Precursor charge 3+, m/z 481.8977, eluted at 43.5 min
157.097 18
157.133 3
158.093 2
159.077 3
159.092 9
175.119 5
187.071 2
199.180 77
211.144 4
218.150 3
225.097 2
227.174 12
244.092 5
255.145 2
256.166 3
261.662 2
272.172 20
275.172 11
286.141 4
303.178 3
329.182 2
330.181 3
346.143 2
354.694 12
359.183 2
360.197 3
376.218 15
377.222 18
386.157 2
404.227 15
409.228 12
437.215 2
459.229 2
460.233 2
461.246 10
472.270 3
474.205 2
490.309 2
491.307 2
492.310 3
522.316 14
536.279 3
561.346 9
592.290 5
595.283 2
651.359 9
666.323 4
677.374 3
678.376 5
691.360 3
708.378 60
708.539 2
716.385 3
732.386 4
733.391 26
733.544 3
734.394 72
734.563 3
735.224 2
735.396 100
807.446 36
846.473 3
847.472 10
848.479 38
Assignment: ALSHADAWMTGQR (90%)
Modified residues: none; Mass error: -0.8 ppm; Matched intensity: 7%; Protein: Adenosine 5'-phosphosulfate reductase (cysH, Q1LJI9); Observed mass: 1442.671 Da
Annotated peaks: {"a2": 157.133, "y1-NH3": 158.093, "immonium W": 159.092, "y1": 175.119, "y2": 303.178, "y3": 360.197, "y4": 461.246, "y8-NH3++": 474.205, "y5": 592.290, "b6": 595.283, "b7": 666.323}

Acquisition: The biological source of the sample is Cupriavidus metallidurans CH34. Conditions of this sample: medium: Tris-buffered mineral salt medium with sodium gluconate. The enzyme used for digestion was trypsin. Acquired on Orbitrap Exploris 480 with HCD.